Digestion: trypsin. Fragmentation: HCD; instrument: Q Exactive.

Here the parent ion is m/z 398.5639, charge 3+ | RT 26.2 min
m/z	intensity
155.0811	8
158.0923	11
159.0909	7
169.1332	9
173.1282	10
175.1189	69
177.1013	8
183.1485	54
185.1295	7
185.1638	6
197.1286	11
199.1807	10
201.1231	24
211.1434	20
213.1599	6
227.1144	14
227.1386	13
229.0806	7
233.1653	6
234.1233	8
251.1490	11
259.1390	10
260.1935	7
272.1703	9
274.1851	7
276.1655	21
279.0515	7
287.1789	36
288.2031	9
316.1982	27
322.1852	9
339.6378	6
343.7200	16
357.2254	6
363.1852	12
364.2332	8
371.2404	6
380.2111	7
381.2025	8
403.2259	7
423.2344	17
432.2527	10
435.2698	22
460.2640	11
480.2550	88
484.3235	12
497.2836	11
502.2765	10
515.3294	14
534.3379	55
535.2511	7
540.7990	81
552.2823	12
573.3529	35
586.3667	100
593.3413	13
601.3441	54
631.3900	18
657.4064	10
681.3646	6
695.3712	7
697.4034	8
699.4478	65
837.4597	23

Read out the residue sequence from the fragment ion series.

Precursor m/z 398.5639 at 3+ works out to 1192.670 Da neutral mass.

y ladder, read from the C-terminal end, beginning with water plus a proton (19.018):
y1 175.1189: +156.1011 = R
y2 276.1655: +101.0466 = T
y3 423.2344: +147.0689 = F
y4 480.2550: +57.0206 = G
y5 593.3413: +113.0863 = L/I
y7 837.4597: +244.1184 = a gap consistent with F + P, or L/I + M
Going from the last y ion to the whole peptide (MH+): 356.22 = a stretch that the mass alone does not identify

b ladder, starting at 1.007 for a proton, read from the N-terminus:
b2 201.1231: +200.1158 = a gap consistent with L/I + S, or T + V
b3 357.2254: +156.1023 = R
b5 601.3441: +244.1187 = a gap consistent with F + P, or L/I + M

From these steps alone: <gap 200.1158>R<gap 244.1187>LGFTR. L = Leu or Ile.

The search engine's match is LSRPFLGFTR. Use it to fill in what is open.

The gap of 200.1158 is LS, calculated 200.116.
The gap of 244.1187 is PF, calculated 244.121.
Calculated mass 1192.672 Da; observed 1192.670 Da.

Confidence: very strong
Peak labels: y1+ (175.1189); y2+ (276.1655); y3+ (423.2344); y4+ (480.2550); y5+ (593.3413); y7+ (837.4597); y8++ (497.2836); y9++ (540.7990); b2+ (201.1231); b3+ (357.2254); b5+ (601.3441); y1-NH3+ (158.0923); y2-NH3+ (259.1390); b6-NH3+ (697.4034); a2+ (173.1282); a5+ (573.3529)